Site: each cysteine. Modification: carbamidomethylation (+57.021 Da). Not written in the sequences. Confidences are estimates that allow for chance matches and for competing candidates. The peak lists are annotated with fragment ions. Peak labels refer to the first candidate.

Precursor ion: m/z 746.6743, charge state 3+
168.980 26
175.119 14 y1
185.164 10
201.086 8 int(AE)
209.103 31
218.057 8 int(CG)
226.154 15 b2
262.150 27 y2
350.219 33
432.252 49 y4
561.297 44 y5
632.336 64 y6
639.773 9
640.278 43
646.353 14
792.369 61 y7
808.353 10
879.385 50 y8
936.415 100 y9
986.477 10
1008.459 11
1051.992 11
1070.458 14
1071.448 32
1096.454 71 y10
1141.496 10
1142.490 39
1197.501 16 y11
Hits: {"PKHVFSVDMTCGSCAEAVSR": 0.99}
PTMs: only the fixed ones | Chemical formula: C92H148N28O31S3 | Calculated mass: 2237.0027 Da | Mass error: -0.7 ppm | Backbone bonds with an ion: 11 of 19 | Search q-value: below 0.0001 | Protein's organism: Macaca mulatta | Neutral mass: 2237.001 Da

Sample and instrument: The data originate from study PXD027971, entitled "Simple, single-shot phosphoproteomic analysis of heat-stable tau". Species in the dataset: Macaca mulatta and Rattus norvegicus. Experimental condition: material: dorsolateral prefrontal cortex; time: 7 years of age; age group: young; extract: heat-stable fraction, total lysate (unenriched). Protease used: trypsin. Recorded on Q Exactive.